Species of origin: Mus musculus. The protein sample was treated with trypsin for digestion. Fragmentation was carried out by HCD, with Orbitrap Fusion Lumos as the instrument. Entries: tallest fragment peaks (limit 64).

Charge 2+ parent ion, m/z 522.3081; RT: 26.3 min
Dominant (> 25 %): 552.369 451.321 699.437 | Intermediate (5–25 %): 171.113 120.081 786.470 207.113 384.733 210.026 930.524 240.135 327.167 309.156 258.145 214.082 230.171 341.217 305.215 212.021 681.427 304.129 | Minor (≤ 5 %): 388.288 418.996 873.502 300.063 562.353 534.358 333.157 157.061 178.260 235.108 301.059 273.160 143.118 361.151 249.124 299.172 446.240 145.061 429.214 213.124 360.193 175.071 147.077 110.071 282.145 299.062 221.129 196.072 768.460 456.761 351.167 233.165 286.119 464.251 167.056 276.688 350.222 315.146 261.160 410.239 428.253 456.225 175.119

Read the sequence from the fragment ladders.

The precursor ion at m/z 522.3081 carries charge 2+, so its neutral mass is 1042.602 Da.

y-ion ladder, read starting at the C-terminus, from H2O plus a proton (19.018):
y1 451.321: +432.303 = K(+304.21)
y2 552.369: +101.048 = T
y3 699.437: +147.068 = F
y4 786.470: +87.033 = S
y5 873.502: +87.032 = S
y6 930.524: +57.022 = G
Remaining mass between the last y ion and MH+: 113.08 = L/I

Reading from the N-terminal end, the b series starts at a proton (1.007):
b2 171.113: +170.106 = tentatively A + V, or G + L/I, order unknown
b3 258.145: +87.032 = S

The matched sequence, LGSSFTK[+304.2071], has a theoretical mass of 1042.598 Da. Caveat: nothing in these steps tells L from I.

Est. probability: 99%
Matched peaks: 120.081 Imm-F | 143.118 a2 | 145.061 internal GS | 147.077 internal SS-28 | 157.061 internal SS-18 | 171.113 b2 | 175.071 internal SS | 207.113 internal SF-28 | 221.129 internal FT-28 | 235.108 internal SF | 240.135 b3-18 | 249.124 internal FT | 258.145 b3 | 305.215 tag ion | 327.167 b4-18 | 384.733 y4-18^2 | 428.253 y5-18^2 | 451.321 y1 | 456.761 y6-18^2 | 534.358 y2-18 | 552.369 y2 | 681.427 y3-18 | 699.437 y3 | 768.460 y4-18 | 786.470 y4 | 873.502 y5 | 930.524 y6